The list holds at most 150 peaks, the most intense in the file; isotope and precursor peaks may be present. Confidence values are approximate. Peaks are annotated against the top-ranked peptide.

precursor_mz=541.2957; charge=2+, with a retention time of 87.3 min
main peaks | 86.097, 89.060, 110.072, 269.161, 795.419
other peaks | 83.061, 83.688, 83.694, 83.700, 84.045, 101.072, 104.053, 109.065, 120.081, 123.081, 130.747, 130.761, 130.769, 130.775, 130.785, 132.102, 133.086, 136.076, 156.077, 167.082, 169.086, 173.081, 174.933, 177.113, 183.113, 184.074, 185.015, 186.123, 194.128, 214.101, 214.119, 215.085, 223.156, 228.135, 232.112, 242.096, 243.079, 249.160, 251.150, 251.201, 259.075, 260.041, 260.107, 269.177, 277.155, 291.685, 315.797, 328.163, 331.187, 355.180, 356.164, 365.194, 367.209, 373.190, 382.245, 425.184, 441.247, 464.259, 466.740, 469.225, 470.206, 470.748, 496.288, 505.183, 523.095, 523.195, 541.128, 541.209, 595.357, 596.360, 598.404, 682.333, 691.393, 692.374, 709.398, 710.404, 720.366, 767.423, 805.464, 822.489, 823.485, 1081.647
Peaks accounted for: 132.102 (y1 +L); 269.161 (y2 +H); 382.245 (y3 +I); 496.288 (y4 +N); 595.357 (y5 +V); 709.398 (y6 +N); 822.489 (y7 +L); 260.107 (b2 +QM); 373.190 (b3 +L); 251.150 (y2-H2O); 692.374 (y6-NH3); 805.464 (y7-NH3); 242.096 (b2-H2O); 243.079 (b2-NH3); 355.180 (b3-H2O); 356.164 (b3-NH3); 469.225 (b4-H2O); 470.206 (b4-NH3); 682.333 (b6-H2O); 795.419 (b7-H2O); 466.740 (b8-H2O^2); 101.072 (a1); 232.112 (a2); 186.123 (internal NV-CO); 214.119 (internal NV); 228.135 (internal LN); 328.163 (internal NVN); 365.194 (internal NIH); 441.247 (internal LNVN); 464.259 (internal VNIH); 84.045 (Q-NH3 immonium); 86.097 (L/I immonium); 104.053 (M immonium); 110.072 (H immonium); 596.360 (y5+i); 710.404 (y6+i); 823.485 (y7+i)
Call: QMLNVNIHL
ID confidence: very strong
Modifications: none
Monoisotopic mass: 1080.5750 Da
Precursor error: +1.7 ppm
Matched intensity: 64%
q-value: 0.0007
Protein: OTU domain-containing protein 1 (OTUD1, Q5VV17)
Position in protein: 386-394

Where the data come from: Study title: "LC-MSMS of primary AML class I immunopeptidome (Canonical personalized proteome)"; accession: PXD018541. Source organism: Homo sapiens. Sample details: material: leukemic blasts; clinical group: acute myeloid leukemia; extract: MHC class I peptides. The peptides went into the measurement without being digested by a protease. Instrument used: Q Exactive HF.